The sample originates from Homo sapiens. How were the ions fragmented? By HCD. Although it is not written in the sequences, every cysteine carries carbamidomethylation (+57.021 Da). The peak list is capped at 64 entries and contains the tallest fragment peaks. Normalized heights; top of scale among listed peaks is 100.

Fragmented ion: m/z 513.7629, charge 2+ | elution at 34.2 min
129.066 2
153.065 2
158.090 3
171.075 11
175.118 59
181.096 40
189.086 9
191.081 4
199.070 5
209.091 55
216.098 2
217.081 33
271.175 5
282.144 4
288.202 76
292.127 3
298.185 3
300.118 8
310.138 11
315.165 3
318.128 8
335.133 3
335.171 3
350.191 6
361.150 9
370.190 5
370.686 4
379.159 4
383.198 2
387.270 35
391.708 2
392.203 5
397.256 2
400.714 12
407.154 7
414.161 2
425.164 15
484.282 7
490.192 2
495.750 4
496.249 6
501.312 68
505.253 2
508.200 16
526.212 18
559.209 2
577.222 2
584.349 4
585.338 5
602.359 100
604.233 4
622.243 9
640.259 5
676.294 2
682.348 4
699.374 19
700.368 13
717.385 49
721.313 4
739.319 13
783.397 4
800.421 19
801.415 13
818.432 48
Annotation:
y1: 175.118
y2: 288.202
y3: 387.270
y4: 501.312
y5: 602.359
y6: 717.385
y7: 818.432
b2: 209.091
b3: 310.138
b4: 425.164
b5: 526.212
b6: 640.259
b7: 739.319
y1-NH3: 158.090
y2-NH3: 271.175
y4-NH3: 484.282
y5-H2O: 584.349
y5-NH3: 585.338
y6-H2O: 699.374
y6-H2O^2+: 350.191
y7-H2O: 800.421
y7-H2O^2+: 400.714
b2-H2O: 191.081
b3-H2O: 292.127
b4-H2O: 407.154
b5-H2O: 508.200
b6-H2O: 622.243
b7-H2O: 721.313
a2: 181.096
a3: 282.144
prec-NH3^2+: 505.253
TD-CO internal: 189.086
TD-H2O internal: 199.070
TN internal: 216.098
TD internal: 217.081
TDT-H2O internal: 300.118
TNV internal: 315.165
TDT internal: 318.128
Putative peptide: (-17.03)-QPTDTNVIR, probability 0.99
Formula: C43H71N13O16 | Error: -2.8 ppm | Share of listed intensity explained: 87% | Bond coverage: 7 of 8 | From protein: Tetratricopeptide repeat protein 9A (TTC9, Q92623) | Protein's organism: Homo sapiens | Measured neutral mass: 1025.511 Da | Residues the ladder does not order: Q1-P2